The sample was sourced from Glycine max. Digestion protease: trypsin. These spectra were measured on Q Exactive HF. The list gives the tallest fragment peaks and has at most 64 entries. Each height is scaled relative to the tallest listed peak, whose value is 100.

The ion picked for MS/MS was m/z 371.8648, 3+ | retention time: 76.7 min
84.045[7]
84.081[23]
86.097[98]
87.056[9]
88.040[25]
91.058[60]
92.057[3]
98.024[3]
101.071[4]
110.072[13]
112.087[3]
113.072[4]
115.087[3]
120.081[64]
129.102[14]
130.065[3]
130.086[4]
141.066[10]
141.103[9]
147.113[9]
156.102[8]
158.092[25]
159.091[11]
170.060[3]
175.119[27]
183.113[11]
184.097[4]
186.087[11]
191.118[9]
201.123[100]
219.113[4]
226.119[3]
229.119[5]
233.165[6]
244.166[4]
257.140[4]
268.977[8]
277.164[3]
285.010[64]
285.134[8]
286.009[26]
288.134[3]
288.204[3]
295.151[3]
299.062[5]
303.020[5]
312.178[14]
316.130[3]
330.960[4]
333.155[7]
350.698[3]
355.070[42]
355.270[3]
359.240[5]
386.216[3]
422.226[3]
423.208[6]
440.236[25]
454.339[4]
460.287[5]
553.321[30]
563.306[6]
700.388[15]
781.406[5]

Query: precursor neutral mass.
First m/z − 1.00728, then × 3: 1112.573 Da.

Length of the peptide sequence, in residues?
Residue count: 9.

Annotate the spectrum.
175.119 (y1), 312.178 (y2), 440.236 (y3), 553.321 (y4), 277.164 (y4++), 700.388 (y5), 350.698 (y5++), 386.216 (y6++), 229.119 (b2), 158.092 (y1-NH3), 295.151 (y2-NH3), 422.226 (y3-H2O), 423.208 (y3-NH3), 88.040 (a1), 201.123 (a2), 186.087 (NA internal), 191.118 (AF-CO internal), 219.113 (AF internal), 333.155 (NAF internal), 84.045 (immonium Q-NH3), 86.097 (immonium L/I), 87.056 (immonium N), 101.071 (immonium Q), 110.072 (immonium H), 112.087 (immonium R-NH3), 120.081 (immonium F)

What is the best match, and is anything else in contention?
DLNAFIQHR
How sure: confident

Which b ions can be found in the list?
b2.